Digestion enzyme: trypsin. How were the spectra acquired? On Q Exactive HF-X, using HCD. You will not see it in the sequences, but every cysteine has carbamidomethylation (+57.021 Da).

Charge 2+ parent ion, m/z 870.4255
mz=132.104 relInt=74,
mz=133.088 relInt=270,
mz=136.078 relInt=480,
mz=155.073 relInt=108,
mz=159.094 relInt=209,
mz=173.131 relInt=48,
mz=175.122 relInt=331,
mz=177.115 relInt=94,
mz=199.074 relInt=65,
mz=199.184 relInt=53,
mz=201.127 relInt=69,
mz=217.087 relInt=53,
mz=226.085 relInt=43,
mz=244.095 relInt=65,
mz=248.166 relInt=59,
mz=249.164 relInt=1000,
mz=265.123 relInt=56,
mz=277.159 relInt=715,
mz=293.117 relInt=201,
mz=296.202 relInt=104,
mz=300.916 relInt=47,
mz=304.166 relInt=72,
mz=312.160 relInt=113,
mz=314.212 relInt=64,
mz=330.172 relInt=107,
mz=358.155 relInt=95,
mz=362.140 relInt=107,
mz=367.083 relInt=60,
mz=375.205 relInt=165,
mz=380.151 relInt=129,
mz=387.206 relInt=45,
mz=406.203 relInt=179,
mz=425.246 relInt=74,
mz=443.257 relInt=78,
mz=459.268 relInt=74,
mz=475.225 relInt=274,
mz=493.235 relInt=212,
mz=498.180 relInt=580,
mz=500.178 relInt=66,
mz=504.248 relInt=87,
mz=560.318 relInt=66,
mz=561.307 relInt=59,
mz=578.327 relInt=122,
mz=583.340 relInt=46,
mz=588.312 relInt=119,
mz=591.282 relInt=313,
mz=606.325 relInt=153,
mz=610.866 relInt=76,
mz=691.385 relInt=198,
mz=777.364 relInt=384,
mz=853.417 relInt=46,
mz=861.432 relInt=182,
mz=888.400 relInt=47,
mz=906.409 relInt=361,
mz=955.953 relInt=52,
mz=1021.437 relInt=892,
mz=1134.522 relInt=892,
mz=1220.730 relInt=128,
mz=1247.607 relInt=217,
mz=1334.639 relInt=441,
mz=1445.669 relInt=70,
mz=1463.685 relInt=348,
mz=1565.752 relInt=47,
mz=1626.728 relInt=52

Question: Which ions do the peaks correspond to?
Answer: 175.122 y1, 304.166 y2, 375.205 y3, 504.248 y4, 591.282 y5, 777.364 y6, 906.409 y7, 1021.437 y8, 1134.522 y9, 1247.607 y10, 1334.639 y11, 1463.685 y12, 277.159 b2, 406.203 b3, 493.235 b4, 606.325 b5, 888.400 y7-H2O, 1445.669 y12-H2O, 475.225 b4-H2O, 588.312 b5-H2O, 249.164 a2, 578.327 a5, 173.131 SL-CO internal, 199.074 ES-H2O internal, 201.127 SL internal, 217.087 ES internal, 265.123 YE-CO internal, 293.117 YE internal, 296.202 SLL-H2O internal, 312.160 ESL-H2O internal, 314.212 SLL internal, 330.172 ESL internal, 362.140 YES-H2O internal, 380.151 YES internal, 443.257 ESLL internal, 136.078 immonium Y, 159.094 immonium W

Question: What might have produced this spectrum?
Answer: IYESLLDEWSEAER [0.99]

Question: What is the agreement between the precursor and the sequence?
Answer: The theoretical value, m/z 870.4098, yields a relative error of +18.1 ppm.

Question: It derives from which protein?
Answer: Putative transcriptional regulator (MarR family) (BTBSAS_280001, A0A1D2LNV3, Brochothrix thermosphacta), residues 117 to 130.